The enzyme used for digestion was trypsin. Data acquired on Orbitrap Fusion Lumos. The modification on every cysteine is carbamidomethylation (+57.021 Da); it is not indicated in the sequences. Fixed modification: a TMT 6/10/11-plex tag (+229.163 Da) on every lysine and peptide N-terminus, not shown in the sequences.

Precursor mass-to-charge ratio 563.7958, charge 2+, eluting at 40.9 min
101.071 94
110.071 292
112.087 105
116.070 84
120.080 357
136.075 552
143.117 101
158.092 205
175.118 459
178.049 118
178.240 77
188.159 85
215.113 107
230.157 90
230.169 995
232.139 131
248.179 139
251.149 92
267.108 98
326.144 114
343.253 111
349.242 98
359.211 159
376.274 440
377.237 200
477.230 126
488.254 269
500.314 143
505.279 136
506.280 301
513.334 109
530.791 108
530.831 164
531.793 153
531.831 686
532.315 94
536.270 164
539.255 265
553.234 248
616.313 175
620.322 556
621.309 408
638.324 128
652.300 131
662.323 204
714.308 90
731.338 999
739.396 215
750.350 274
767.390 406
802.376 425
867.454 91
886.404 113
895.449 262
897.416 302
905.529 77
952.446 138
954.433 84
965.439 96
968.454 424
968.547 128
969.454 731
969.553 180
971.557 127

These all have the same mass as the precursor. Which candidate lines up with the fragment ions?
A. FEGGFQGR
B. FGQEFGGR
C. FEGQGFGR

The answer is A, FEGGFQGR. b and y ions that find a matching peak: 9 for A, 5 for B and 7 for C.

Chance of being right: 99%
Labelled peaks:
- 101.071: imm(Q)
- 112.087: imm(R-NH3)
- 120.080: imm(F)
- 158.092: y1-NH3
- 175.118: y1
- 215.113: y2-NH3
- 230.169: cleaved tag
- 232.139: y2
- 349.242: a1
- 377.237: b1
- 506.280: b2
- 620.322: b4
- 621.309: y6
- 739.396: a5
- 750.350: y7
- 767.390: b5
- 867.454: a6
- 895.449: b6